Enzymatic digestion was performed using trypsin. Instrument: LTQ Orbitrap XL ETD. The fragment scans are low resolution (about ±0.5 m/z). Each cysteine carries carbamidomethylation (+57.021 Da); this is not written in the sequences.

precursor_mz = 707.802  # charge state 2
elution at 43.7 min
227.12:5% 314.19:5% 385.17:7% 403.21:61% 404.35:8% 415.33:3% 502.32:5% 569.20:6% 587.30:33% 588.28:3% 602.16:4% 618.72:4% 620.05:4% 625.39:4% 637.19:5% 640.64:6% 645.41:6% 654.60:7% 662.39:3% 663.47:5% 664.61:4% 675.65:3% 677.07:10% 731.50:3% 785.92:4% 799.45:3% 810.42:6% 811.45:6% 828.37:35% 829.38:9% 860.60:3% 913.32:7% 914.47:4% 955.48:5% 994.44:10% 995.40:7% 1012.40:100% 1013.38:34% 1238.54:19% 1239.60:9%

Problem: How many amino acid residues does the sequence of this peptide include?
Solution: The peptide has 14 residues.

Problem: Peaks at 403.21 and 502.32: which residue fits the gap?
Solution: The gap is 99.11, which matches valine (V), residue mass 99.07.

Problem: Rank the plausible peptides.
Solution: LDADGDPDNVPESA - confident, 99%

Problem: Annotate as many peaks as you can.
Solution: 403.21: y4, 502.32: y5, 828.37: y8, 415.33: b4, 587.30: b6, 799.45: b8, 913.32: b9, 1012.40: b10, 1238.54: b12, 385.17: y4-H2O, 810.42: y8-H2O, 569.20: b6-H2O, 994.44: b10-H2O, 404.35: y4 isotope, 588.28: b6 isotope, 829.38: y8 isotope, 914.47: b9 isotope, 1013.38: b10 isotope, 1239.60: b12 isotope

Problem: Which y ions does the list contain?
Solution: y4, y5 and y8.

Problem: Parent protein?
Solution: Flagellar calcium-binding protein (FCABP, P07749), residues 198 to 211; the same sequence is also encoded elsewhere (other genes: 19).

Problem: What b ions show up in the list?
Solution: b4, b6, b8, b9, b10 and b12.

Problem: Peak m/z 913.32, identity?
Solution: For m/z 913.32, the assignment is b9: the first 9 residues (LDADGDPDN), charge 1+.